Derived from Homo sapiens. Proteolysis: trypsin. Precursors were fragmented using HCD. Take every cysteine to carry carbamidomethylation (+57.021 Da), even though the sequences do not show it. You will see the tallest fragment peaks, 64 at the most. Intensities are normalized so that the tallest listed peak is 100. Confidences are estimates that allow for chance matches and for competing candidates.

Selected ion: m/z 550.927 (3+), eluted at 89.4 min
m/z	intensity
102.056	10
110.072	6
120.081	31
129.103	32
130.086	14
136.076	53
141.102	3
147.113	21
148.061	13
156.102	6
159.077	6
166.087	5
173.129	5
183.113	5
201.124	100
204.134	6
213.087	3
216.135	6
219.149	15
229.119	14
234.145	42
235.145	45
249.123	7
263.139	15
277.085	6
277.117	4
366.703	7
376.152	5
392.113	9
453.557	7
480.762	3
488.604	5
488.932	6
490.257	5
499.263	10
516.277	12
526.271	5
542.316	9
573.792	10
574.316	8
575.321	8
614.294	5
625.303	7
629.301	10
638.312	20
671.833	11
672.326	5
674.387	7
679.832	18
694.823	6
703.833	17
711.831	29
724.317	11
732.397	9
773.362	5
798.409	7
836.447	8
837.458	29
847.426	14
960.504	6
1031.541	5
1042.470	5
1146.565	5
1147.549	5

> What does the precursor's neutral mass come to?
The calculation (m/z − 1.00728) × 3 returns 1649.759 Da.

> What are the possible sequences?
DIM(ox)EDAIDNRLDSK
Probability: 0.99

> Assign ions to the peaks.
147.113 (y1), 234.145 (y2), 732.397 (y6), 366.703 (y6++), 847.426 (y7), 960.504 (y8), 480.762 (y8++), 1031.541 (y9), 516.277 (y9++), 1146.565 (y10), 573.792 (y10++), 638.312 (y11++), 711.831 (y12++), 229.119 (b2), 376.152 (b3), 129.103 (y1-H2O), 130.086 (y1-NH3), 216.135 (y2-H2O), 166.087 (y3-H2O++), 629.301 (y11-H2O++), 679.832 (y12-CH4SO++), 201.124 (a2), 277.085 (internal M(ox)E), 392.113 (internal M(ox)ED), 499.263 (internal IDNR), 102.056 (E immonium)

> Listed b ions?
b2 and b3.

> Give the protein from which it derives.
Syntaxin-binding protein 3 (STXBP3, O00186), residues 480 to 493.